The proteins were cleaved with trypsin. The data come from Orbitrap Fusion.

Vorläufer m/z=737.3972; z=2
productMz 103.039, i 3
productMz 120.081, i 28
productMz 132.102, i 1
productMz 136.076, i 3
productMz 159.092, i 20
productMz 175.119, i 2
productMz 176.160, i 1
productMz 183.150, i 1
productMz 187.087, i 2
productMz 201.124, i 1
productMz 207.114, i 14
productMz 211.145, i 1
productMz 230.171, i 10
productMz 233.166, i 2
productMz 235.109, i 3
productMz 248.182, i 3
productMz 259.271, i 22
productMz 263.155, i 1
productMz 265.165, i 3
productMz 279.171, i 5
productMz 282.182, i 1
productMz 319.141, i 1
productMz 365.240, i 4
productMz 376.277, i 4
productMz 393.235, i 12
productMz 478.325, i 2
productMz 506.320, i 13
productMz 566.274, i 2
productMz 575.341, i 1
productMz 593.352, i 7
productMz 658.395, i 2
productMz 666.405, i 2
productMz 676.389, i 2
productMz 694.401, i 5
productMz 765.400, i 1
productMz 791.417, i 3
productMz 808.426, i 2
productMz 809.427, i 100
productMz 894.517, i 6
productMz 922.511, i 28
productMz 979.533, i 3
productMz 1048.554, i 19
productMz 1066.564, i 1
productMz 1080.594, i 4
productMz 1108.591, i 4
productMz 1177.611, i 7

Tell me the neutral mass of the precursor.
1472.780 Da, where the mass equals 2 times (m/z − 1.00728).

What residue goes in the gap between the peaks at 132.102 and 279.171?
With a residue mass of 147.068, phenylalanine (F) matches the gap of 147.069.

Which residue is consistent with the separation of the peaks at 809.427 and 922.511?
A gap of 113.084 fits leucine or isoleucine (L/I), residue mass 113.084.

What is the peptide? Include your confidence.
{"(tmt)-YLSTDLWSFI": 0.99}

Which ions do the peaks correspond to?
120.081 -> imm. F, 132.102 -> y1, 136.076 -> imm. Y, 159.092 -> imm. W, 201.124 -> int(LS), 207.114 -> int(SF-CO), 230.171 -> intact tag, 235.109 -> int(SF), 279.171 -> y2, 365.240 -> a1, 393.235 -> b1, 478.325 -> a2, 506.320 -> b2, 575.341 -> b3-H2O, 593.352 -> b3, 666.405 -> a4, 676.389 -> b4-H2O, 694.401 -> b4, 791.417 -> b5-H2O, 809.427 -> b5, 894.517 -> a6, 922.511 -> b6, 1080.594 -> a7, 1108.591 -> b7, 1177.611 -> b8-H2O